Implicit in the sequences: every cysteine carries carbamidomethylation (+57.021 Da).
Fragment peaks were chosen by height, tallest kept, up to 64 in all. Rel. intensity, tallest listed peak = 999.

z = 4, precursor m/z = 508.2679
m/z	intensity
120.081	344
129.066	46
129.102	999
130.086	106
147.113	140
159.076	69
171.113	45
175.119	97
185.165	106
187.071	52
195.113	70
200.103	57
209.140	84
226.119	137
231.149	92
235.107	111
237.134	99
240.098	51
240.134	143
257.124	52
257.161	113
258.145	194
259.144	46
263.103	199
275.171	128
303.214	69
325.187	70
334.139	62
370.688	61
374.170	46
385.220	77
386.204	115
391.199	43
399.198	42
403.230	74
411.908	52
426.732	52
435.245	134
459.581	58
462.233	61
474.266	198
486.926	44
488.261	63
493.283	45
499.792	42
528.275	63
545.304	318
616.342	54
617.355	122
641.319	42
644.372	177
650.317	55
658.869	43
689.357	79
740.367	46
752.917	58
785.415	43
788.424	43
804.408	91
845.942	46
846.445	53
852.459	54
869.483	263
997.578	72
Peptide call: KFDATSM(ox)HVKPQVAAQQK
Match confidence: almost certain, 99%
Modifications: oxidation on M7; Calculated mass: 2029.0415 Da; Precursor error: +0.5 ppm; Backbone bonds with an ion: 12 of 17
Fragment annotation: 129.102 y1-H2O+; 120.081 imm. F; 545.304 y5+; 869.483 y8+; 263.103 int(FD); 474.266 y4+; 258.145 y2-NH3+; 644.372 y6+; 147.113 y1+; 226.119 int(PQ); 435.245 y8++; 275.171 y2+; 617.355 y11++; 386.204 y3-NH3+; 257.161 y2-H2O+; 235.107 int(FD-CO); 130.086 y1-NH3+; 237.134 int(HV); 209.140 int(HV-CO); 385.220 y3-H2O+; 403.230 y3+; 997.578 y9+; 325.187 int(PQV); 159.076 int(DA-CO); 528.275 y5-NH3+; 334.139 int(FDA); 462.233 b4+; 200.103 int(AQ); 650.317 b6+; 852.459 y8-NH3+; 187.071 int(DA); 411.908 y11+++; 426.732 y8-NH3++; 257.124 int(QQ); 374.170 b3-NH3+; 259.144 b2-NH3+; 171.113 int(VA); 391.199 b3+; 399.198 int(AAQQ)

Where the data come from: Source organism: Homo sapiens. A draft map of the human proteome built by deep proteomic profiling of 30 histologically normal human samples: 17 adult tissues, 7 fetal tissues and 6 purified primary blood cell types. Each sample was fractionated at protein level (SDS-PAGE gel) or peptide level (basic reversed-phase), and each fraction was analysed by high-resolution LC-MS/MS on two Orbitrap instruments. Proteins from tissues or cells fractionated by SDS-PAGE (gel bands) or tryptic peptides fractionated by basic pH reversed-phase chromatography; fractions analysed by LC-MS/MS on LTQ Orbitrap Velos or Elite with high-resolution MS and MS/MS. The sample: clinical group: histologically normal; time: fetal; material: liver; extract: basic reversed-phase peptide fractionation; method: basic reversed-phase fractionation, LTQ Orbitrap Elite; fraction: 05. Dissociation method: HCD.